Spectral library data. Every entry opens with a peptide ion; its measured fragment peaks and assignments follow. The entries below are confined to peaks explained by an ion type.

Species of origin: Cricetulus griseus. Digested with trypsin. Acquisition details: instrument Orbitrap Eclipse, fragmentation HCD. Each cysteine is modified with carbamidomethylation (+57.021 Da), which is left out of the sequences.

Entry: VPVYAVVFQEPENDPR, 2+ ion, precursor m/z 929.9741
1) mass: 169.134; y: 9.86; id: a2
2) mass: 175.119; y: 9.96; id: y1
3) mass: 197.129; y: 21.58; id: b2
4) mass: 235.108; y: 2.88; id: internal-YA
5) mass: 255.146; y: 1.87; id: y2-NH3
6) mass: 270.182; y: 1.63; id: internal-AVV
7) mass: 272.172; y: 100.00; id: y2
8) mass: 278.187; y: 2.37; id: b3-H2O
9) mass: 296.198; y: 10.27; id: b3
10) mass: 334.177; y: 7.12; id: internal-VYA
11) mass: 360.193; y: 13.65; id: internal-PVY
12) mass: 431.230; y: 23.13; id: internal-PVYA
13) mass: 431.266; y: 5.56; id: a4
14) mass: 433.245; y: 4.17; id: internal-VYAV
15) mass: 456.173; y: 2.26; id: internal-PEND
16) mass: 459.261; y: 8.14; id: b4
17) mass: 502.303; y: 5.51; id: a5
18) mass: 530.299; y: 36.21; id: b5
19) mass: 601.372; y: 6.51; id: a6
20) mass: 629.367; y: 27.12; id: b6
21) mass: 700.440; y: 2.47; id: a7
22) mass: 727.338; y: 22.53; id: y6
23) mass: 728.434; y: 6.42; id: b7
24) mass: 856.380; y: 11.47; id: y7
25) mass: 875.501; y: 2.41; id: b8
26) mass: 967.414; y: 2.67; id: y8-NH3
27) mass: 984.440; y: 12.32; id: y8
28) mass: 1003.561; y: 1.68; id: b9
29) mass: 1131.507; y: 32.79; id: y9
30) mass: 1213.554; y: 2.22; id: y10-NH3
31) mass: 1230.575; y: 28.17; id: y10
32) mass: 1329.643; y: 18.04; id: y11
33) mass: 1400.679; y: 12.49; id: y12
34) mass: 1563.742; y: 9.39; id: y13
35) mass: 1564.746; y: 9.89; id: y13 13C
36) mass: 1662.810; y: 2.63; id: y14
37) mass: 1663.815; y: 3.91; id: y14 13C
P(correct): 0.99